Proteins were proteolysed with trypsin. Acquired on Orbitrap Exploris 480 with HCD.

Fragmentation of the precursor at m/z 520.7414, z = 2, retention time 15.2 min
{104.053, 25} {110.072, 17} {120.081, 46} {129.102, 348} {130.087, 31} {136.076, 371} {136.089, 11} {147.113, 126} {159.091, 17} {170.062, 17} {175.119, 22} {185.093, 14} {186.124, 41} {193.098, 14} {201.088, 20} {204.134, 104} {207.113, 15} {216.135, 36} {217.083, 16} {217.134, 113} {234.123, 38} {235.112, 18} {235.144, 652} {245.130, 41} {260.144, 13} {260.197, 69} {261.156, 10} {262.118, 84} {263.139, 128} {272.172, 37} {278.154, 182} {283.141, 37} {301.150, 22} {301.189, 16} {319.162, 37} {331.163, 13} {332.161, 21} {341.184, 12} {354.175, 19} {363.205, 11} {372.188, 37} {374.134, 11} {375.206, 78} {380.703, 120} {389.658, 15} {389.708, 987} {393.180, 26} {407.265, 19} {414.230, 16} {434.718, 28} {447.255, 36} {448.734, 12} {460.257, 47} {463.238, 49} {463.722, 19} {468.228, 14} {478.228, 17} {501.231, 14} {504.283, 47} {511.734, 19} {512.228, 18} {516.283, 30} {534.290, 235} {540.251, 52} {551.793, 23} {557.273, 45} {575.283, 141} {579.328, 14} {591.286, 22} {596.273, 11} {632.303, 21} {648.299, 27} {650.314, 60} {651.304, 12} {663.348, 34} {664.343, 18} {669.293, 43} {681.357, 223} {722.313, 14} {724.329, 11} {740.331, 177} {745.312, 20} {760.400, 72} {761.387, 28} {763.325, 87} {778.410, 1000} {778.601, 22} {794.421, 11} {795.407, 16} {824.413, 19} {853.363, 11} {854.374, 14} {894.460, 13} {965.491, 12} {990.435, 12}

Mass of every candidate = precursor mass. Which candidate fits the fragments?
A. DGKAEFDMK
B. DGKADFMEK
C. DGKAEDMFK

The answer is A, DGKAEFDMK. Match counts for b and y ions: 12 for A, 6 for B and 8 for C.

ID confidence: 0.99
Annotation:
- y1 +K, 147.113
- y2 +M, 278.154
- y3 +D, 393.180
- y4 +F, 540.251
- y5 +E, 669.293
- y6 +A, 740.331
- y7++ +K, 434.718
- b3 +DGK, 301.150
- b4 +A, 372.188
- b5 +E, 501.231
- b6 +F, 648.299
- b7 +D, 763.325
- y1-H2O, 129.102
- y1-NH3, 130.087
- y2-H2O, 260.144
- y4-NH3++, 262.118
- y6-H2O, 722.313
- b3-H2O, 283.141
- b4-H2O, 354.175
- b7-H2O, 745.312
- prec-H2O++, 511.734
- prec-NH3++, 512.228
- imm. M, 104.053
- imm. F, 120.081
Apparently also in the isolation window: YVPFSKDGK, charge 2, m/z 520.78; its peaks: y2 204.134, b2 263.139, y3 319.162, y4 447.255, y5 534.290, y6 681.357, y7 778.410